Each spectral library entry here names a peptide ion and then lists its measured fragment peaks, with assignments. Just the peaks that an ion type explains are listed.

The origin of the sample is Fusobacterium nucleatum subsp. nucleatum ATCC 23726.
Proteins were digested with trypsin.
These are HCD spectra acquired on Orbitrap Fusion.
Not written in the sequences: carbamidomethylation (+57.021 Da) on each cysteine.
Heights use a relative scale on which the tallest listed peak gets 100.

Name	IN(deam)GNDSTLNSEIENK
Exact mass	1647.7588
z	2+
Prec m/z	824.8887
m/e	height	assignment
261.160	100	y2
833.413	100	y7
372.192	79	y3-H2O
719.369	73	y6
503.290	68	y4
390.206	67	y3
1134.574	65	y10
946.503	64	y8
229.122	57	b2
1047.549	56	y9
402.133	42	int. N(deam)GND
201.126	41	a2
287.103	35	int. N(deam)GN
816.392	34	b8
1249.616	31	y11
147.115	26	y1
244.133	26	y2-NH3
286.143	23	b3
515.219	21	b5
1420.677	18	y13
331.132	18	int. NSE
172.074	17	int. GN
202.084	15	int. NS
400.189	15	b4
929.478	14	y8-NH3
799.357	13	b8-NH3
173.057	12	int. N(deam)G
685.285	12	b7-H2O
230.078	10	int. ND
END
Confidence: very strong

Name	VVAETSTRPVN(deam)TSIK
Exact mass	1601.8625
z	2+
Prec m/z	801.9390
m/e	height	assignment
171.149	100	a2
199.144	77	b2
448.278	75	y4
1155.603	58	b11
147.113	49	y1
1404.732	46	y13
1204.649	29	y11
702.873	28	y13²⁺
270.182	27	b3
563.305	25	y5
260.197	21	y2
844.453	21	b8
1343.686	21	b13
347.230	19	y3
752.413	19	y14²⁺
1333.695	16	y12
759.425	16	y7
1040.572	15	b10
1429.768	15	a14 iso1
1103.607	15	y10
1012.580	14	a10
1428.772	13	a14
1316.673	10	y12-NH3
201.086	9	int. AE
602.834	9	y11²⁺
1016.577	9	y9
1325.683	8	b13-H2O
1456.783	8	b14
1256.636	8	b12
915.522	8	y8
1187.625	7	y11-NH3
300.154	7	int. VAE
792.943	6	precursor-H2O²⁺
667.353	6	y12²⁺
1386.711	6	y13-H2O
END
Confidence: very strong